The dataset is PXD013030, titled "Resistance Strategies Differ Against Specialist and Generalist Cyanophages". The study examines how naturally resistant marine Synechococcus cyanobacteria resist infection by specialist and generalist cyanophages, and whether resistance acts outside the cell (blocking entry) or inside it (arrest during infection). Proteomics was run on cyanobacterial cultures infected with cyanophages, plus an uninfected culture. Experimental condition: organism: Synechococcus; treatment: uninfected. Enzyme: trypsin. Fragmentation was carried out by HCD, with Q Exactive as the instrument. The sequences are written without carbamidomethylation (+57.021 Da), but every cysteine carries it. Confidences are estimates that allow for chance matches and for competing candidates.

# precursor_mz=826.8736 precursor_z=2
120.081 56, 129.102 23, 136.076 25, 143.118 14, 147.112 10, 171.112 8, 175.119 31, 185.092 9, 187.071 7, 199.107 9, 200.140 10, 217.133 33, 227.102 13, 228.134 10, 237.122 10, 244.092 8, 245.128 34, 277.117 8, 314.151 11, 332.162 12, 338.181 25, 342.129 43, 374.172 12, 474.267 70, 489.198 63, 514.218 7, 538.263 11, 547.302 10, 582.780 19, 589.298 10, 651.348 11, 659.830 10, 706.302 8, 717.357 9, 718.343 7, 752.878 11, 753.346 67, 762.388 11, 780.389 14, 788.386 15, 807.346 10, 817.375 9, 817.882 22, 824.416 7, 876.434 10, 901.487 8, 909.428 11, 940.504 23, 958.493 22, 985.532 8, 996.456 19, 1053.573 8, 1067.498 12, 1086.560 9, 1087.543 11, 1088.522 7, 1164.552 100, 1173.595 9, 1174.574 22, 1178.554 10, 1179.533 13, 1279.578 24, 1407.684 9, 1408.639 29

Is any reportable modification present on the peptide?
No, nothing to report.

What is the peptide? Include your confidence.
FPEDPASEELAEYR
ID confidence: confident, 99%

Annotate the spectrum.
{"imm. F": 120.08, "imm. Y": 136.08, "y1": 175.12, "internal PE-CO": 199.11, "a2": 217.13, "internal PE": 227.10, "b2": 245.13, "y2": 338.18, "internal PED": 342.13, "b3": 374.17, "b4": 489.20, "y4": 538.26, "y10^2+": 582.78, "y5": 651.35, "y13^2+": 753.35, "y6": 780.39, "y7": 909.43, "y8": 996.46, "y9": 1067.50, "y10": 1164.55, "y11": 1279.58}

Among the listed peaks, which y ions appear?
y1, y2, y4, y5, y6, y7, y8, y9, y10, y11 and y13.

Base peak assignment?
The peak at m/z 1164.552 belongs to y10, i.e. the last 10 residues (PASEELAEYR), charge 1+.

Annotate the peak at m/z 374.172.
m/z: 374.172 | Ion: b3 | Description: the first 3 residues (FPE), charge 1+

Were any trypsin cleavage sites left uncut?
None present.